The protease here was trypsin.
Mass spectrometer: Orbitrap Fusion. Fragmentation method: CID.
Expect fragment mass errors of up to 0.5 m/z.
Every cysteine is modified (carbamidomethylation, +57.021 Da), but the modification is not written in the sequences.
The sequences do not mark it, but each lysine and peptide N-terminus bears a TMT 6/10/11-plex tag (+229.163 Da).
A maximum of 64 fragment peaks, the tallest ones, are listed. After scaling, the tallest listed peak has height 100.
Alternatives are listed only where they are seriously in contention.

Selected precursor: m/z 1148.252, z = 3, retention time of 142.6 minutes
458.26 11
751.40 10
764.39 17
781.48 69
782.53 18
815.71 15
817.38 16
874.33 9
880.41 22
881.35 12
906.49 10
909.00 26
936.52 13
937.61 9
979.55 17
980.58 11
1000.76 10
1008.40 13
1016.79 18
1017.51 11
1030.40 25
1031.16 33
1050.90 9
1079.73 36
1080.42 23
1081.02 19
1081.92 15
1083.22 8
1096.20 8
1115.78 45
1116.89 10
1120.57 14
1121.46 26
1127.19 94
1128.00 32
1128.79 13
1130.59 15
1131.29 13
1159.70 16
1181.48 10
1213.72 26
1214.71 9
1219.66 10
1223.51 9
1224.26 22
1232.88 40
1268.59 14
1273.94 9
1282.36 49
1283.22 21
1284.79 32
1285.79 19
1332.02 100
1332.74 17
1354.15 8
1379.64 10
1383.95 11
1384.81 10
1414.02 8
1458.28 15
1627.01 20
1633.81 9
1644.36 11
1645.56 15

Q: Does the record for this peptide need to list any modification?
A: No reportable modification.

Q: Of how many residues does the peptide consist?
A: The peptide is 29 residues long.

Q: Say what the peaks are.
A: 458.26 y4+, 751.40 b11++, 764.39 y7-NH3+, 781.48 y7+, 782.53 y7+ 13C, 880.41 y8+, 881.35 y8+ 13C, 909.00 b14++, 936.52 b5+, 979.55 y9+, 980.58 y9+ 13C, 1030.40 b16++, 1079.73 b17++, 1115.78 b18++, 1213.72 y11+, 1214.71 y11+ 13C, 1232.88 b20++, 1282.36 b21++, 1284.79 y12+, 1285.79 y12+ 13C, 1332.02 b22++ or y25++, 1383.95 y13+, 1384.81 y13+ 13C, 1414.02 y26++, 1627.01 y15+

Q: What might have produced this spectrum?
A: SWNYRPGPQGEEGEGWVASFVVPPEALVR (99%)

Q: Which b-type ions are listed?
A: b5, b11, b14, b16, b17, b18, b20 and b21.

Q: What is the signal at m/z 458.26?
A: m/z 458.26 is y4+: the last 4 residues (ALVR), charge 1+.